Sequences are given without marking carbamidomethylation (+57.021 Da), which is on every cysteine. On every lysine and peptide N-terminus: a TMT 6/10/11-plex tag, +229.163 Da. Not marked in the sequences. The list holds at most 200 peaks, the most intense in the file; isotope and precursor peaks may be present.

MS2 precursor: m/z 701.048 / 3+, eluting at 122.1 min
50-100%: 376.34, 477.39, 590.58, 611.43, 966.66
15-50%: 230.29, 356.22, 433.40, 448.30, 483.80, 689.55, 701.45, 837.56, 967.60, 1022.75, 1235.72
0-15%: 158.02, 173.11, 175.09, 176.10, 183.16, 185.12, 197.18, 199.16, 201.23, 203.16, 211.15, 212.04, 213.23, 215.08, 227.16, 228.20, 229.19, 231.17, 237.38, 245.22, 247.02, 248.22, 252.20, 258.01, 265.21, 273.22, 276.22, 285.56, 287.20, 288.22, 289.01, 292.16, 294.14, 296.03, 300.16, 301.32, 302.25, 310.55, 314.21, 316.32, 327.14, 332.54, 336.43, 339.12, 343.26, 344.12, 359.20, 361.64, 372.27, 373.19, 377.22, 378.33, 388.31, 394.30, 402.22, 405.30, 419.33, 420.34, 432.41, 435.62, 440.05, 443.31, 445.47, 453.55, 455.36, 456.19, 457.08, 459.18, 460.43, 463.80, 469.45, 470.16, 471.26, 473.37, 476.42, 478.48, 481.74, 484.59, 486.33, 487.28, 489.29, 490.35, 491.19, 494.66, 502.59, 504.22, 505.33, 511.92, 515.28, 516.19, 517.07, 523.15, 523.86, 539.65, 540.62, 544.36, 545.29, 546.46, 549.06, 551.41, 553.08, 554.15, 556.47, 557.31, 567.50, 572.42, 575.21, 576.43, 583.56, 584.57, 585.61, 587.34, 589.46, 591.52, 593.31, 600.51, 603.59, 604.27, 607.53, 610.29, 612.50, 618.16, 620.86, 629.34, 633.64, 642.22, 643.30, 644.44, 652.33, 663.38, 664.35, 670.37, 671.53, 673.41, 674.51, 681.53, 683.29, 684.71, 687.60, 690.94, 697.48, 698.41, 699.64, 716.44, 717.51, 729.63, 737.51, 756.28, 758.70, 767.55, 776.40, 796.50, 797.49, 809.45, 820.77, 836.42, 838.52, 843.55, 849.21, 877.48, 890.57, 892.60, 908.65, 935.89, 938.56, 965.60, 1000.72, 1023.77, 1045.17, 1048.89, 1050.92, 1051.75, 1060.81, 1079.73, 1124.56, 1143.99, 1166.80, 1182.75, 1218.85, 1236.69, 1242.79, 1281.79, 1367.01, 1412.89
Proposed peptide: AFYPEEISS[Formyl]MVLTK
ID confidence: 0.60
Not ruled out: AFYPEEIS[Formyl]SMVLTK 0.30
Matched peaks (first sequence):
mz,ion
966.66,b6
590.58,y3
477.39,y2
611.43,b3
376.34,y1
837.56,b5
483.80,b6++
967.60,b6 13C
689.55,y4
1022.75,y7
448.30,b2
612.50,b3 13C
1281.79,b9
478.48,y2 13C
540.62,b7++
377.22,y1 13C
572.42,y3-H2O
820.77,y5
938.56,a6
301.32,b1
935.89,y6
420.34,a2
838.52,b5 13C
1023.77,y7 13C
591.52,y3 13C
1079.73,b7
1166.80,b8

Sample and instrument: Derived from Homo sapiens. The proteins underwent trypsin digestion. The spectra come from Orbitrap Fusion, and fragmentation was by HCD. MS2 resolution: low (0.5 m/z tolerance).